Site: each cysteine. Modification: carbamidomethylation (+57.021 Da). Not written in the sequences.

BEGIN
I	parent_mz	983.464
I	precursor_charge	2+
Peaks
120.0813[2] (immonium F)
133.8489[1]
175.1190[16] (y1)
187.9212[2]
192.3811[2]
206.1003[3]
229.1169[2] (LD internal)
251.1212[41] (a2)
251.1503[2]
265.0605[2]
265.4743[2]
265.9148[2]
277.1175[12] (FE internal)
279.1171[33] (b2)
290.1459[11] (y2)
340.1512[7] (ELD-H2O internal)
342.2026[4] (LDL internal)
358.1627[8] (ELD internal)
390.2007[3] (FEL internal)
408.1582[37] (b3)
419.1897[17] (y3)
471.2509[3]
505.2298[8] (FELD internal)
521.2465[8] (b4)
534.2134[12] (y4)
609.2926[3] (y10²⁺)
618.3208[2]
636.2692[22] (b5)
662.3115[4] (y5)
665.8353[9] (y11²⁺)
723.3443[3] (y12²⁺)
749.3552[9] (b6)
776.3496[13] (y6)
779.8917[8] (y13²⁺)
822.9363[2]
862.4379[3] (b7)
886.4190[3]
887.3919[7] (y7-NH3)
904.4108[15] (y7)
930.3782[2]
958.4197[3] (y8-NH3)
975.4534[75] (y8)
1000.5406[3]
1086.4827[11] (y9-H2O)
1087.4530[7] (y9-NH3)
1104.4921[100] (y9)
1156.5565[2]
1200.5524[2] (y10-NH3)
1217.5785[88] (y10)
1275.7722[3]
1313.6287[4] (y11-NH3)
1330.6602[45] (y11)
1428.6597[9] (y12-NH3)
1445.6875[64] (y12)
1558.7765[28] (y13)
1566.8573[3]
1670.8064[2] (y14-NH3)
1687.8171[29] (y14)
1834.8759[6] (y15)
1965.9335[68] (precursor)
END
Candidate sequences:
1. MFELDLLEAQNKDEDR - 99%
Mods: none
Explained intensity: 96%
Backbone bonds with an ion: 15 of 15
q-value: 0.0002
Measured neutral mass: 1964.913 Da
Residues whose order the peaks leave open: none

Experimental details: The study covers Spodoptera frugiperda and Trichoplusia ni. Conditions of this sample: strain: High Five; material: cells; extract: tryptic peptides, high pH reversed-phase prefractionated; method: MaxQuant Andromeda peak list, HCD FTMS. Proteolysis: trypsin. Fragments with a clear isotope pattern were recalculated as singly charged ions.